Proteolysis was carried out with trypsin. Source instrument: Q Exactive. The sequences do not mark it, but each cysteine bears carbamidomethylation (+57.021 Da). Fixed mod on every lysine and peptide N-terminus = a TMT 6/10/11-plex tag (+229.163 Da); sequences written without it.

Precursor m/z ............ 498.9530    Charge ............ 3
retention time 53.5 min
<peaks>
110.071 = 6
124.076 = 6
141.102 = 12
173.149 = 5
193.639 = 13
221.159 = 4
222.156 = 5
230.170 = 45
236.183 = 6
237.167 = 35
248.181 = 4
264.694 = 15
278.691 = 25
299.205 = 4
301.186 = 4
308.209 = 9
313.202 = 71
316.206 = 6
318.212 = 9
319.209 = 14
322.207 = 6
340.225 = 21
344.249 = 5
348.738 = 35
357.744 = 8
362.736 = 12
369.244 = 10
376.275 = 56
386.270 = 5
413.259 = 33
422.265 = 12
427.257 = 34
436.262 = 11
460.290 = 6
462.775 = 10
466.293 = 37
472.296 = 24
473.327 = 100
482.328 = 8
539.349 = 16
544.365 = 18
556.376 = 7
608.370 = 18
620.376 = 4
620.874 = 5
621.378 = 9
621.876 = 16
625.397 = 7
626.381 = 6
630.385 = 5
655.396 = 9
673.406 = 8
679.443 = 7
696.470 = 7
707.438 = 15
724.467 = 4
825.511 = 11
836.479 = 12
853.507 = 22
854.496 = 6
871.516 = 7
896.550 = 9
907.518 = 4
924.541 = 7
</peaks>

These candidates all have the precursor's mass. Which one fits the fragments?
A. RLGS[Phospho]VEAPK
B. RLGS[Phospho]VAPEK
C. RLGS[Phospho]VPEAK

Final answer: A, RLGS[Phospho]VEAPK.

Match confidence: confident
Interpreted peaks:
m/z 193.639: b1++
m/z 230.170: tag ion
m/z 237.167: y2++
m/z 278.691: b3++
m/z 313.202: b4-H3PO4++
m/z 362.736: b5-H3PO4++
m/z 376.275: y1+
m/z 386.270: b1+
m/z 427.257: b6-H3PO4++
m/z 462.775: b7-H3PO4++
m/z 466.293: prec-H3PO4+++
m/z 473.327: y2+
m/z 482.328: b2-NH3+
m/z 539.349: b3-NH3+
m/z 544.365: y3+
m/z 556.376: b3+
m/z 625.397: b4-H3PO4+
m/z 655.396: y4-H2O+
m/z 673.406: y4+
m/z 724.467: b5-H3PO4+
m/z 853.507: b6-H3PO4+
m/z 924.541: b7-H3PO4+